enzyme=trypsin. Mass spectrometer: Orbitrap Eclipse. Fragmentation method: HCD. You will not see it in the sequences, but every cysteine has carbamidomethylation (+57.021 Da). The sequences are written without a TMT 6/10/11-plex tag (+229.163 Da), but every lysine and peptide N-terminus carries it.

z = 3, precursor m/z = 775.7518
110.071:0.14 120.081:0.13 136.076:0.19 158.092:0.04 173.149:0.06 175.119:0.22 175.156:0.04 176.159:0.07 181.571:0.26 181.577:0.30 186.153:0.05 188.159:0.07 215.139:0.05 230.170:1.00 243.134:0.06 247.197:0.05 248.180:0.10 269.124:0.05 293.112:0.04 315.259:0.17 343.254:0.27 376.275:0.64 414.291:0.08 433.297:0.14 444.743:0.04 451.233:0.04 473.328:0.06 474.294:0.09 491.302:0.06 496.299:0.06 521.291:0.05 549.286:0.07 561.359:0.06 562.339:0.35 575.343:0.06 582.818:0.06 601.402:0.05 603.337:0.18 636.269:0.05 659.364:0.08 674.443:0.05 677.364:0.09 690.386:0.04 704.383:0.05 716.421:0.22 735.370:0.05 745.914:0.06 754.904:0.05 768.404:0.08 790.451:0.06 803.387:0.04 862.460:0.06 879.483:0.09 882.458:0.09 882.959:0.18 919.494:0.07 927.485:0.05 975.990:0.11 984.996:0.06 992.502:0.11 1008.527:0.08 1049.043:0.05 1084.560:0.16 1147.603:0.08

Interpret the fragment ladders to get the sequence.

Precursor m/z 775.7518, charge 3+, neutral mass 2324.234 Da.

The y series is read from the C-terminus and starts from water plus a proton (19.018):
y1 376.275: +357.257 = K(+229.16)
y2 491.302: +115.027 = D
y3 562.339: +71.037 = A
y4 677.364: +115.025 = D
y5 790.451: +113.087 = L/I
y6 919.494: +129.043 = E
Spacing between the final y ion and MH+: 1405.75 = a gap, left open

The b series is read from the N-terminus and starts from a proton (1.007):
b1 343.254: +342.247 = L/I with the terminal +229.16
b2 474.294: +131.040 = M
b3 603.337: +129.043 = E
b4 716.421: +113.084 = L/I
b5 879.483: +163.062 = Y
b6 1008.527: +129.044 = E

Given the precursor mass, the b ion at 1008.527 and the y ion at 919.494 break bonds that are 398.23 apart: a gap, left open

Together the steps give LMELYE[gap 398.23]ELDADK, with each open stretch written as its mass. I and L are not distinguished.

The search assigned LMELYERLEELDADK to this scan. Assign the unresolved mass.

- RLE: calculated 398.228, observed 398.23
The peptide's calculated mass is 2324.234 Da.

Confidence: firm, 99%
Matched peaks: 376.275 -> y1+, 491.302 -> y2+, 562.339 -> y3+, 677.364 -> y4+, 790.451 -> y5+, 919.494 -> y6+, 659.364 -> y9++, 343.254 -> b1+, 474.294 -> b2+, 603.337 -> b3+, 716.421 -> b4+, 879.483 -> b5+, 1008.527 -> b6+, 582.818 -> b7++, 768.404 -> b10++, 882.458 -> b12++, 1147.603 -> b7-NH3+, 315.259 -> a1+, 575.343 -> a3+, 136.076 -> imm. Y, 230.170 -> cleaved tag, 882.959 -> b12++ M+1